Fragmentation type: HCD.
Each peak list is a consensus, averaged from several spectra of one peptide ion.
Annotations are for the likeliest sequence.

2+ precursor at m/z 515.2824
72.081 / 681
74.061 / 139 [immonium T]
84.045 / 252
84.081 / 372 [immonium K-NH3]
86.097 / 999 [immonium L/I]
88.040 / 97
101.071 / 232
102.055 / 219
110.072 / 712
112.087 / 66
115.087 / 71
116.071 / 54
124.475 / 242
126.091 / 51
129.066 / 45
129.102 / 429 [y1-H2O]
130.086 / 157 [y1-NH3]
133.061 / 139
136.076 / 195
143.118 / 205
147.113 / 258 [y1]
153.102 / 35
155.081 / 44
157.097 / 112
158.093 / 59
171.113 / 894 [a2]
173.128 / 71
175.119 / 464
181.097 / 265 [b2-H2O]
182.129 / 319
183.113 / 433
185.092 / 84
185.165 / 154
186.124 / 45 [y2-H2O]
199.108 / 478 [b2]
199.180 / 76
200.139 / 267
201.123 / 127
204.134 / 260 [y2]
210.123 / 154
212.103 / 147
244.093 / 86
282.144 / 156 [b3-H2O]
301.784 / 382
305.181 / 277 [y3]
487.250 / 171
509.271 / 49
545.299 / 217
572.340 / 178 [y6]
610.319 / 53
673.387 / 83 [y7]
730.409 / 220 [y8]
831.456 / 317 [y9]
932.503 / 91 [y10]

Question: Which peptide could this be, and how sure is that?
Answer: PTTGTGPLTGK
Match confidence: almost certain

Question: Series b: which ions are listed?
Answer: b2.

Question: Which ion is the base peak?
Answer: m/z 86.097 is labelled immonium L/I, which refers to the immonium ion of leucine or isoleucine.

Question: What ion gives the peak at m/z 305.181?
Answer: The signal at m/z 305.181 corresponds to y3, namely the last 3 residues (TGK), charge 1+.